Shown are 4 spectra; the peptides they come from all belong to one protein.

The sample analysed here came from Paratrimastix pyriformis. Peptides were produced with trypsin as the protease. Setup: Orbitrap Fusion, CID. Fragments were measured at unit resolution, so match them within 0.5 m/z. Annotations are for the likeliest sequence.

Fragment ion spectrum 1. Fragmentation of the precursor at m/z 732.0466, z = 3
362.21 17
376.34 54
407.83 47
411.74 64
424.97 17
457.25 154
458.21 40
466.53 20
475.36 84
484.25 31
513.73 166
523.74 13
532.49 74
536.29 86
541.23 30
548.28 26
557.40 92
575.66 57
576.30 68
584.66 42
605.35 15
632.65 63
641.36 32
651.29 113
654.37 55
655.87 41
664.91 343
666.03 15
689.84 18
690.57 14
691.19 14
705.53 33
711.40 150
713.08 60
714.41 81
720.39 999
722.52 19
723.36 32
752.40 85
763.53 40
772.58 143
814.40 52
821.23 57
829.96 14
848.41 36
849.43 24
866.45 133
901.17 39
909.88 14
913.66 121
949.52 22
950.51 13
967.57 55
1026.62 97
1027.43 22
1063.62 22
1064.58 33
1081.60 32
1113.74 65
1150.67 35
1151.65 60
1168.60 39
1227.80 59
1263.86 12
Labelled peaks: 376.34 is y1; 457.25 is b6^2; 484.25 is y6^2; 513.73 is b7^2; 536.29 is y2; 541.23 is y7^2; 557.40 is b8^2; 641.36 is y9^2; 651.29 is y3; 654.37 is b4; 664.91 is b10^2; 752.40 is y4; 772.58 is b12^2; 814.40 is b5; 848.41 is y5-H2O; 866.45 is y5; 913.66 is b6; 949.52 is y6-H2O; 950.51 is y6-H2O M+1; 967.57 is y6; 1026.62 is b7; 1027.43 is b7 M+1; 1081.60 is y7; 1113.74 is b8; 1168.60 is y8; 1227.80 is b9
Peptide call: (tmt)-DLPVC(cam)VLSNTNTDC(cam)K(tmt) [99%]

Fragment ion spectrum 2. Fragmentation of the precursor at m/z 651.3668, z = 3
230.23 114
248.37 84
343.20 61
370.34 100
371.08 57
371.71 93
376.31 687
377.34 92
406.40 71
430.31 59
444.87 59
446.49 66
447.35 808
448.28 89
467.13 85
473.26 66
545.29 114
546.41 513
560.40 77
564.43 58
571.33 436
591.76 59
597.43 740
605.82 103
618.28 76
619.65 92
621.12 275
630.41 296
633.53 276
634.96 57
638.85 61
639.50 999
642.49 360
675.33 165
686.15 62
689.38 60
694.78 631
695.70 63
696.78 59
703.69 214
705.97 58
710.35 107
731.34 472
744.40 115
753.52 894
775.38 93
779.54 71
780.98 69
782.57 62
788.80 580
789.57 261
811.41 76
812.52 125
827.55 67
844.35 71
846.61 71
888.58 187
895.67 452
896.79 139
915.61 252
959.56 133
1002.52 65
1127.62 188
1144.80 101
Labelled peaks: 376.31 is y1; 406.40 is a2; 430.31 is y2-NH3; 447.35 is y2; 448.28 is y2 M+1; 473.26 is b7^2; 545.29 is b9^2; 546.41 is y3; 630.41 is b11-H2O^2 or y11-H2O^2; 639.50 is y11^2 or b11^2; 675.33 is y4 or b4; 703.69 is y12^2 or b12^2; 744.40 is b13-H2O^2; 753.52 is b13^2; 779.54 is y14-H2O^2; 788.80 is y14^2 or b14^2; 888.58 is b6; 1002.52 is b8
Peptide call: (tmt)-FGLQNVGGSSTEVAK(tmt) [99%]

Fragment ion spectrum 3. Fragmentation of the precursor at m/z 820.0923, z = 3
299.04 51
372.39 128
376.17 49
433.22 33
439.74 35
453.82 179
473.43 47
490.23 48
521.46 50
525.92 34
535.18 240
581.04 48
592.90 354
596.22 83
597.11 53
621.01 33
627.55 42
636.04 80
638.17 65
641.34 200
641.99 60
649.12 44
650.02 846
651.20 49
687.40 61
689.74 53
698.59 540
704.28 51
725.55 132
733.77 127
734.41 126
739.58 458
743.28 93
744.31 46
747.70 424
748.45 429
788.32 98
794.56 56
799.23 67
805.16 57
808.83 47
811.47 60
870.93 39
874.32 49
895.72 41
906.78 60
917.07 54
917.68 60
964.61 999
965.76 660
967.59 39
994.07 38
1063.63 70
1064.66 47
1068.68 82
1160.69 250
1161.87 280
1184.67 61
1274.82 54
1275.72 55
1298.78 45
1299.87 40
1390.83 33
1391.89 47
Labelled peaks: 372.39 is b2 or b5^2; 453.82 is b6^2; 490.23 is y4; 535.18 is b7^2; 581.04 is y10^2; 592.90 is b8^2; 596.22 is b4; 638.17 is y11^2; 650.02 is b9^2; 698.59 is b10^2; 725.55 is b5-H2O; 743.28 is b5; 744.31 is b5 M+1; 747.70 is b11^2; 964.61 is y8; 965.76 is y8 M+1; 1063.63 is y9; 1064.66 is y9 M+1; 1160.69 is y10; 1184.67 is b8; 1274.82 is y11; 1298.78 is b9; 1299.87 is b9 M+1
Peptide call: (tmt)-AASHFYYDNPVPYTLTLTR [99%]

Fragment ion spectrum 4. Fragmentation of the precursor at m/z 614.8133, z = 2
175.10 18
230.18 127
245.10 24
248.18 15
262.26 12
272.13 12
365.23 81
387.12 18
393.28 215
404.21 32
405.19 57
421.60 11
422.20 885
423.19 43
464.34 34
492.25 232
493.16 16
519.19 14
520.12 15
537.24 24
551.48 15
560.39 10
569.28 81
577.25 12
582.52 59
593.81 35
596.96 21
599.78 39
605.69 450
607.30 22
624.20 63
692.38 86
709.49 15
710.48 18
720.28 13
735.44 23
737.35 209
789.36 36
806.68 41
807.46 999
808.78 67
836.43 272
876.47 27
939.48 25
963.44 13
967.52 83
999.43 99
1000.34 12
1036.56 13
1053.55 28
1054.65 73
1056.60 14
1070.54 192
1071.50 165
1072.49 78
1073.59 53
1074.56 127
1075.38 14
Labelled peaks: 175.10 is y1; 245.10 is y2-NH3; 365.23 is a1; 393.28 is b1; 404.21 is y3-H2O; 405.19 is y3-NH3; 422.20 is y3; 423.19 is y3 M+1; 464.34 is a2; 492.25 is b2; 493.16 is b2 M+1; 537.24 is y4; 605.69 is p-H2O^2; 607.30 is y5-NH3; 624.20 is y5; 692.38 is b4; 737.35 is y6; 789.36 is b5-H2O; 807.46 is b5; 836.43 is y7; 939.48 is a6; 967.52 is b6; 1036.56 is b7-H2O; 1054.65 is b7
Peptide call: (tmt)-YVLSDC(cam)SR [99%]

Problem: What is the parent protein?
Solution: Tenascin (PAPYR_951, A0ABQ8UT77).